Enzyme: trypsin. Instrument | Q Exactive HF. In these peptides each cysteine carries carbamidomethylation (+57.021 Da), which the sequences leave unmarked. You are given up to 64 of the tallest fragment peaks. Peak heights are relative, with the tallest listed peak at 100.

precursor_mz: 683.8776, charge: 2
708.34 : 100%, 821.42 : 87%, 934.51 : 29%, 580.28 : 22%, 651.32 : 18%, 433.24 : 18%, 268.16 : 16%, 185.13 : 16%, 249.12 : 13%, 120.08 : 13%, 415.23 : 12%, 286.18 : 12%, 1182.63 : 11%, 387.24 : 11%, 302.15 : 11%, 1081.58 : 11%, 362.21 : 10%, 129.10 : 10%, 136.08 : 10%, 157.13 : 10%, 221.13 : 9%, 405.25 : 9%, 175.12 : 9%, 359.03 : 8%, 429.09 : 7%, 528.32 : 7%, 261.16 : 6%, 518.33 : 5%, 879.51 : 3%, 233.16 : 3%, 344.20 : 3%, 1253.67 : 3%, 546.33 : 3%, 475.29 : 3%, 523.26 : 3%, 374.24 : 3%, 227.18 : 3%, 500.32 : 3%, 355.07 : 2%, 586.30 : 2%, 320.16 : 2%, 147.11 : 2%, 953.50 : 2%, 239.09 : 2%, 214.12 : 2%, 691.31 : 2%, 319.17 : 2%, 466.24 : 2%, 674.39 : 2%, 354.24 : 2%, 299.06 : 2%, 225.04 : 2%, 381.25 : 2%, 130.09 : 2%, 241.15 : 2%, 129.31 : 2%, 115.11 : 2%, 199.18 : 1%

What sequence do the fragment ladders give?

The precursor ion (m/z 683.8776, charge 2+) has a neutral mass of 1365.741 Da.

y-ion series, C-terminus onward, starting at 19.018 (water plus a proton):
y1 175.12: +156.10 = R
y3 319.17: +144.05 = a gap (could be G + S, in either order)
y4 466.24: +147.07 = F
y5 523.26: +57.02 = G
y6 580.28: +57.02 = G
y7 651.32: +71.04 = A
y8 708.34: +57.02 = G
y9 821.42: +113.08 = L/I
y10 934.51: +113.09 = L/I
y11 1081.58: +147.07 = F
y12 1182.63: +101.05 = T
y13 1253.67: +71.04 = A
Delta mass, final y ion to intact peptide (MH+): 113.08 = L/I

b ladder (N-terminus first), start = proton (1.007):
b2 185.13: +184.12 = a gap (could be A + L/I, in either order)
b3 286.18: +101.05 = T
b4 433.24: +147.06 = F
b5 546.33: +113.09 = L/I

What the steps support is LATFLLGAGGF[144.05 Da]R; they leave the rest open. L = Leu or Ile.

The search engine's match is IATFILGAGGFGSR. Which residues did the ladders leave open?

144.05 = GS (calculated 144.053)
Calculated mass 1365.740 Da; observed 1365.741 Da.

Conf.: firm
Explained peaks:
mz,ion
120.08,F immonium
157.13,a2
175.12,y1
185.13,b2
199.18,int(IL-CO)
221.13,int(TF-CO)
227.18,int(IL)
233.16,int(FI-CO)
249.12,int(TF)
261.16,int(FI)
268.16,b3-H2O
286.18,b3
302.15,y3-NH3
319.17,y3
320.16,int(ATF)
344.20,int(TFI-H2O)
362.21,int(TFI)
374.24,int(FIL)
405.25,a4
415.23,b4-H2O
433.24,b4
466.24,y4
475.29,int(TFIL)
518.33,a5
523.26,y5
528.32,b5-H2O
546.33,b5
580.28,y6
651.32,y7
691.31,y8-NH3
708.34,y8
821.42,y9
934.51,y10
1081.58,y11
1182.63,y12
1253.67,y13